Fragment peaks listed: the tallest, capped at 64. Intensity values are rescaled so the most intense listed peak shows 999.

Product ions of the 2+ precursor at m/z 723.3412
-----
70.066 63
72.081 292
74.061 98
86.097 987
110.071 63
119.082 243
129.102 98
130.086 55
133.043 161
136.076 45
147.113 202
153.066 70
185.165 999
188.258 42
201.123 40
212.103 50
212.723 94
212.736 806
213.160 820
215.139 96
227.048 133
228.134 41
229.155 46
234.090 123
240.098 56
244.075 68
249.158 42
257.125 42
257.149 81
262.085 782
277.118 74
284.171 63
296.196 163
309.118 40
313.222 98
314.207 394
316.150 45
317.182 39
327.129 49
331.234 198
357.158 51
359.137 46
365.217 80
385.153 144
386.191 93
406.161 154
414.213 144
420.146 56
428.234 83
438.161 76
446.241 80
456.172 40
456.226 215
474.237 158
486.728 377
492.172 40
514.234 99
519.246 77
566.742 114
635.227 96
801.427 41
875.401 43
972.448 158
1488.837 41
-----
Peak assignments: {"70.066": "immonium P", "72.081": "immonium V", "74.061": "immonium T", "86.097": "immonium L/I", "129.102": "y(1)-H2O", "130.086": "y(1)-NH3", "133.043": "immonium C(cam)", "136.076": "immonium Y", "147.113": "y(1)", "185.165": "a(2)", "213.160": "b(2)", "215.139": "internal IT", "234.090": "internal TC(+57.02)-CO", "244.075": "internal TC(+57.02)-H2O", "262.085": "internal TC(+57.02)", "296.196": "b(3)-H2O", "314.207": "b(3)", "359.137": "internal TC(+57.02)P", "446.241": "a(4)", "456.226": "b(4)-H2O", "474.237": "b(4)", "486.728": "y(8)^2", "514.234": "y(4)", "566.742": "y(9)^2", "875.401": "y(7)", "972.448": "y(8)"}
Suggested sequence: VITC(+57.02)PPTYGM(+15.99)YK
Est. probability: 99%
Mods: carbamidomethylation on C4 and oxidation on M10 | Explained intensity: 65% | Backbone bonds with an ion: 6 of 11 | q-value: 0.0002 | Protein's organism: Cryptococcus neoformans

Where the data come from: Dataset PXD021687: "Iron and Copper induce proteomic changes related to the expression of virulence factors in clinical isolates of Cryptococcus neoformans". The sample comes from Cryptococcus neoformans VNI. Sample details: strain: clinical isolate 2807 (VNI); material: cytoplasmic protein extract of yeast cells; medium: minimal medium. The proteins underwent trypsin digestion. The instrument in this experiment was Q Exactive HF.